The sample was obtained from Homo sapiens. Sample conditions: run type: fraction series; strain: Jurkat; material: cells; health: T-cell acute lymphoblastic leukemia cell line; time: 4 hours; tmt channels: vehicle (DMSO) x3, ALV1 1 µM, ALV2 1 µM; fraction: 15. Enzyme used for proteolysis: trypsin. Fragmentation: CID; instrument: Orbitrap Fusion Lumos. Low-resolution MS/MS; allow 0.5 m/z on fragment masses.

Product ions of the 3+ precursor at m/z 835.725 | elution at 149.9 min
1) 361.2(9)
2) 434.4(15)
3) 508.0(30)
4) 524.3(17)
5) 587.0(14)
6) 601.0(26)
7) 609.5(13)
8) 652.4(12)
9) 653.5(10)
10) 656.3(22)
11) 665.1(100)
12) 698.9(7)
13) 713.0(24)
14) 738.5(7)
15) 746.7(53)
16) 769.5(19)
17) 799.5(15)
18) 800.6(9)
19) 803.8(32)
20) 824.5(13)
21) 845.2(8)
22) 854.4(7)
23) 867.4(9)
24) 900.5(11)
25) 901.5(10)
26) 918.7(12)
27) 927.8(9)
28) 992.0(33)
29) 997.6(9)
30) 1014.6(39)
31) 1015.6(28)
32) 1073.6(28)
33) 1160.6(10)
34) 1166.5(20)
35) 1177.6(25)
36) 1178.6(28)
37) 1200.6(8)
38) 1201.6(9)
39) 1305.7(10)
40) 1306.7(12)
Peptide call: [+229.1629]-QHNEEFWQYNTFQYWR (very strong, 99%)
Modified residues: a TMT 6/10/11-plex tag on the N-terminus; Chemical formula: C115[13C]4H154N29[15N]O31; Bond coverage: 11 of 15; Protein's organism: Homo sapiens; Order not shown by the fragments: Q1-N3, F6-W7, Y9-N10
Peak labels: b8^2+ at 665.1, y10^2+ or b9^2+ at 746.7, y7 or b6 at 1014.6, b10^2+ at 803.8, b6^2+ or y7^2+ at 508.0, b7^2+ at 601.0, y8 at 1177.6, b15^2+ at 1166.5, y3 at 524.3, y5 at 799.5, b5^2+ at 434.4, b3 at 609.5, y4 at 652.4, b12-18^2+ at 918.7, y6 at 900.5, y8-17 at 1160.6, y9 at 1305.7, y5 13C at 800.6, b12^2+ at 927.8, b5 at 867.4, y2 at 361.2, b11-18^2+ at 845.2, b7 at 1200.6, b11^2+ at 854.4, b4 at 738.5